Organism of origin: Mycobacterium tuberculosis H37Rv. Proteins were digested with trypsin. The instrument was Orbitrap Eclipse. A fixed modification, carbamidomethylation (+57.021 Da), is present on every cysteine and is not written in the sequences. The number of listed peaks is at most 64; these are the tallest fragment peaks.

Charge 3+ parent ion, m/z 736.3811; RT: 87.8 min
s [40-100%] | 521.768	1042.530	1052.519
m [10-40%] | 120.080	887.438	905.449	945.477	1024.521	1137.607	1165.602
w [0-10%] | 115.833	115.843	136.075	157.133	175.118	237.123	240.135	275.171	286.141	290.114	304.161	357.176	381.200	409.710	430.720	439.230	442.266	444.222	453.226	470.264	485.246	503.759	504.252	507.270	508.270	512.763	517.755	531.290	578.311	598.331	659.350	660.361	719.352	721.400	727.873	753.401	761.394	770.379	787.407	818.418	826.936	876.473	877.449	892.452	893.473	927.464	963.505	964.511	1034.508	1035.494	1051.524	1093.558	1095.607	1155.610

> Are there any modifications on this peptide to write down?
No, none.

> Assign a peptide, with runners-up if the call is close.
  RVGGDLYGSFLPGTQQNLER (firm)

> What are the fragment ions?
175.118 is y(1) | 304.161 is y(2) | 531.290 is y(4) | 659.350 is y(5) | 787.407 is y(6) | 945.477 is y(8) | 1042.530 is y(9) | 521.768 is y(9)^2+ | 1155.610 is y(10) | 578.311 is y(10)^2+ | 485.246 is b(5) | 598.331 is b(6) | 761.394 is b(7) | 381.200 is b(7)^2+ | 818.418 is b(8) | 409.710 is b(8)^2+ | 905.449 is b(9) | 453.226 is b(9)^2+ | 1052.519 is b(10) | 1165.602 is b(11) | 770.379 is y(6)-NH3 | 927.464 is y(8)-H2O | 1024.521 is y(9)-H2O | 512.763 is y(9)-H2O^2+ | 1137.607 is y(10)-H2O | 120.080 is b(2)-NH3^2+ | 887.438 is b(9)-H2O | 444.222 is b(9)-H2O^2+ | 1034.508 is b(10)-H2O | 1035.494 is b(10)-NH3 | 517.755 is b(10)-H2O^2+ | 877.449 is a(9) | 286.141 is internal GDL | 357.176 is internal NLE | 136.075 is imm. Y

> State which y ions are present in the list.
y1, y2, y4, y5, y6, y8, y9 and y10.